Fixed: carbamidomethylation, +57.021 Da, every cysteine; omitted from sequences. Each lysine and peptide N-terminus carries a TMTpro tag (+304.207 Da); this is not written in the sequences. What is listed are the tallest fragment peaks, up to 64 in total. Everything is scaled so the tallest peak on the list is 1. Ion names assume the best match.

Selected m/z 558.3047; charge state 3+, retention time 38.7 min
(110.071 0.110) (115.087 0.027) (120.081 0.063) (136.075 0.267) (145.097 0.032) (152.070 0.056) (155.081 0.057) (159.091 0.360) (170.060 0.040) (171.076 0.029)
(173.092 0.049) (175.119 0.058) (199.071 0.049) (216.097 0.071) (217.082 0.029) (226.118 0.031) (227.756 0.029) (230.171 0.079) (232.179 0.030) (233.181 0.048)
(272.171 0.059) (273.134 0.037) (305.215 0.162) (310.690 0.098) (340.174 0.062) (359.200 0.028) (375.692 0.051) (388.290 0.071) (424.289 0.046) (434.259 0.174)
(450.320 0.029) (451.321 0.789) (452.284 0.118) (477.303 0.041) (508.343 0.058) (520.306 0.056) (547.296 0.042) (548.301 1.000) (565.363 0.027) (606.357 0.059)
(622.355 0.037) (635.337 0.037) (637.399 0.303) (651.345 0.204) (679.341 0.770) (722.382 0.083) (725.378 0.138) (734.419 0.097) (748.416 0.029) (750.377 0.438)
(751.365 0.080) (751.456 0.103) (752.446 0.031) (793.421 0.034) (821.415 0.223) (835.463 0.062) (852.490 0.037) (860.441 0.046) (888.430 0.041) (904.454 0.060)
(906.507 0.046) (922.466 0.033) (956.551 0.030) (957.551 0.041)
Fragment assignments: 145.097: AT-CO internal, 155.081: AT-H2O internal, 159.091: imm. W, 173.092: AT internal, 216.097: TN internal, 305.215: whole tag, 310.690: y(2)-NH3 2+, 434.259: b(1), 451.321: y(1), 520.306: a(2), 548.301: b(2), 637.399: y(2), 651.345: a(3), 679.341: b(3), 722.382: a(4), 734.419: y(3)-NH3, 750.377: b(4), 793.421: a(5), 821.415: b(5), 835.463: y(4)-NH3, 852.490: y(4), 904.454: b(6)-H2O, 906.507: y(5)-NH3, 922.466: b(6)
Potential peptides:
1) ENMAATNWK (confidence 99%)
Mods: only the fixed ones
Formula: C61[13C]14H119N15[15N]4O21S
Calculated mass: 1671.8900 Da
Mass error: +1.4 ppm
Explained intensity: 70%
Cleavages seen: 8 of 8
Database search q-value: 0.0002
Protein match: Transformation/transcription domain-associated protein (TRRAP, Q9Y4A5)
Taxon: Homo sapiens
Measured neutral mass: 1671.892 Da

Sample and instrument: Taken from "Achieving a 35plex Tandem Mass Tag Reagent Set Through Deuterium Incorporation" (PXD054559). The sample was obtained from Homo sapiens. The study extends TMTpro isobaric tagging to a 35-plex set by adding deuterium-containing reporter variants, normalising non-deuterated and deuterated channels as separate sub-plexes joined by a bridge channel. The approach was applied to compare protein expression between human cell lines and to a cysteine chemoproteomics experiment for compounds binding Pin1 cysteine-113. Conditions of this sample: material: cells. The digestion used trypsin. Acquired with HCD fragmentation.